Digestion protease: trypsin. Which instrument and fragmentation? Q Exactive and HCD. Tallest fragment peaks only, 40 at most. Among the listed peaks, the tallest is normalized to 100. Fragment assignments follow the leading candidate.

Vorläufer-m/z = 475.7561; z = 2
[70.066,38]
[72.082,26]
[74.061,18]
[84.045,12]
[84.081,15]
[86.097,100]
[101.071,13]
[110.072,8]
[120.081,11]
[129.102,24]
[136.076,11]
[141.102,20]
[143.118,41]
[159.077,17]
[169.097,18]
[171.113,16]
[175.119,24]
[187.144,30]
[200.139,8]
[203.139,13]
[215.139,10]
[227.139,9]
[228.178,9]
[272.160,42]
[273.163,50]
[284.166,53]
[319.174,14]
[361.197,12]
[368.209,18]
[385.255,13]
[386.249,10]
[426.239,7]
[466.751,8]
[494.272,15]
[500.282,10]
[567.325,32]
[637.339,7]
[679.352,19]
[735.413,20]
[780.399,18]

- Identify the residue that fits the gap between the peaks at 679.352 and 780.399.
  That is a gap of 101.047, so it matches threonine (T) (residue mass 101.048).

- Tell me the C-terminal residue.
  R (arginine).

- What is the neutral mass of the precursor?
  Computed: 949.498 Da. Method: (m/z − 1.00728) × 2.

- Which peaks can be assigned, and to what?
  y1 (175.119), y4 (494.272), y6 (679.352), y7 (780.399), b2 (171.113), b3 (272.160), a2 (143.118), precursor-H2O++ (466.751), immonium T (74.061), immonium Q-NH3 (84.045), immonium L/I (86.097), immonium Q (101.071), immonium F (120.081)

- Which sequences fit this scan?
  * GLTGQATFR, probability 95%

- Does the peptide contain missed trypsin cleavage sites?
  No, none.

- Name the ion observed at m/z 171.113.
  The peak at m/z 171.113 is the ion b2, which here means the first 2 residues (GL), charge 1+.